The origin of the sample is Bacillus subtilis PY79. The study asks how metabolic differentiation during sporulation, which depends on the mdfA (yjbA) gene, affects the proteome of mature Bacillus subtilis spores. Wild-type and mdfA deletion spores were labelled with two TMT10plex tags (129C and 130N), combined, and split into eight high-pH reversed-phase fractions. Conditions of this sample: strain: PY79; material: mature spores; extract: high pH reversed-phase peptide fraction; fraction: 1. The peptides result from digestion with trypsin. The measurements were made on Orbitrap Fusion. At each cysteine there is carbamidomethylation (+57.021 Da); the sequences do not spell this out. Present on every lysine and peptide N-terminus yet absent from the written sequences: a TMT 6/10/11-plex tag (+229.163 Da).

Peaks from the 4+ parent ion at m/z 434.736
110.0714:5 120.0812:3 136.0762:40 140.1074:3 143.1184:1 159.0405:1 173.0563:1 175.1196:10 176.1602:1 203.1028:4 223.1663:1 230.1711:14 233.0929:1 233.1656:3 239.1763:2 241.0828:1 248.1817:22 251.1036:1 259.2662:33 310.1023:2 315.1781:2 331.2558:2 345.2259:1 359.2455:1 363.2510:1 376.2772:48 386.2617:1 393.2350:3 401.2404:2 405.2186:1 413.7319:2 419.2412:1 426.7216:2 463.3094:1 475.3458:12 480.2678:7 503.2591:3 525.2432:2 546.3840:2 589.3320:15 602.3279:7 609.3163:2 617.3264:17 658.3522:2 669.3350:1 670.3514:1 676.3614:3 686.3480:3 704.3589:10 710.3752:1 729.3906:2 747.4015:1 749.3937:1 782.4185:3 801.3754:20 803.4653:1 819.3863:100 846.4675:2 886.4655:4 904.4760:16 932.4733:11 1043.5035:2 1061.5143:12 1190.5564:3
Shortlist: {"YSHSDIEEAVK": "99%"}
PTMs: only the fixed ones | Calculated mass: 1734.9194 Da | Matched intensity: 71% | Cleavages seen: 10 of 10 | Protein's organism: Bacillus subtilis
Annotation: 376.28 -> y1, 475.35 -> y2, 546.38 -> y3, 393.24 -> b1, 480.27 -> b2, 617.33 -> b3, 704.36 -> b4, 819.39 -> b5, 932.47 -> b6, 1061.51 -> b7, 1190.56 -> b8, 686.35 -> b4-H2O, 801.38 -> b5-H2O, 1043.50 -> b7-H2O, 589.33 -> a3, 676.36 -> a4, 904.48 -> a6, 110.07 -> imm. H, 136.08 -> imm. Y, 230.17 -> tag ion